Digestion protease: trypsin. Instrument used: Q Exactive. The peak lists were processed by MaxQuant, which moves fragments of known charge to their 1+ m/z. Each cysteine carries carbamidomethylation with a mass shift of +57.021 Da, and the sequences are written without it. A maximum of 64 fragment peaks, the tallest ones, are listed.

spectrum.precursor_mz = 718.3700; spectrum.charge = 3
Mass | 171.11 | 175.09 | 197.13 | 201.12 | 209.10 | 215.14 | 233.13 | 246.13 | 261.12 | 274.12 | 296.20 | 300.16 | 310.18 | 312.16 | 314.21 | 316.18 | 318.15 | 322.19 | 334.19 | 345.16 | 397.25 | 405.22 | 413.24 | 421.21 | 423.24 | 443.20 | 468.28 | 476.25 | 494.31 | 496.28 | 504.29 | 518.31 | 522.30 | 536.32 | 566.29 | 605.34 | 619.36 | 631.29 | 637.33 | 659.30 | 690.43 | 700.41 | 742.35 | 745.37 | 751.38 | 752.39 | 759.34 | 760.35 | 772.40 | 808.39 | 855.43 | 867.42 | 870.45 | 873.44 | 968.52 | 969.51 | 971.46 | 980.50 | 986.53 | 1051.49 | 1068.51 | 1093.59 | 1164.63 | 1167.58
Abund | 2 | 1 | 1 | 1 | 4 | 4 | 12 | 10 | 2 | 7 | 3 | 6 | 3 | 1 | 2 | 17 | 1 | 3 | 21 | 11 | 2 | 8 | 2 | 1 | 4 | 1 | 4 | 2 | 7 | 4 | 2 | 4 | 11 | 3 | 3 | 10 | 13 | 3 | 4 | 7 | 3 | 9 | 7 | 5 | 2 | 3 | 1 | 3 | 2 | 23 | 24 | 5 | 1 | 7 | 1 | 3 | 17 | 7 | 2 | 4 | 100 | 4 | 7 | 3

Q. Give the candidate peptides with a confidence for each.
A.
  IGEIMDITLVPYGNAQQYK (prob. 0.99)

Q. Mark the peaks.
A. y2 = 310.18, y4 = 566.29, y5 = 637.33, y6 = 751.38, y7 = 808.39, y8 = 971.46, y9 = 1068.51, y10 = 1167.58, b2 = 171.11, b3 = 300.16, b4 = 413.24, b6 = 659.30, b7 = 772.40, b8 = 873.44, b9 = 986.53, y3-NH3 = 421.21, y9-NH3 = 1051.49, b8-H2O = 855.43, b9-H2O = 968.52, b11-H2O = 1164.63, internal VP = 197.13, internal IT = 215.14, internal PY-CO = 233.13, internal PY = 261.12, internal TLV-H2O = 296.20, internal TLV = 314.21, internal PYG = 318.15, internal PYGNAQ = 631.29

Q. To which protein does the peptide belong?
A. Gamma-interferon-inducible lysosomal thiol reductase (NEMVEDRAFT_v1g246231, A7SMR3), residues 55 to 73.

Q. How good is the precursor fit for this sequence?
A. Calc. m/z 718.3698, error +0.3 ppm.

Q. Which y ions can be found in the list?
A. y2, y4, y5, y6, y7, y8, y9 and y10.

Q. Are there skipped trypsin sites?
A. There are none.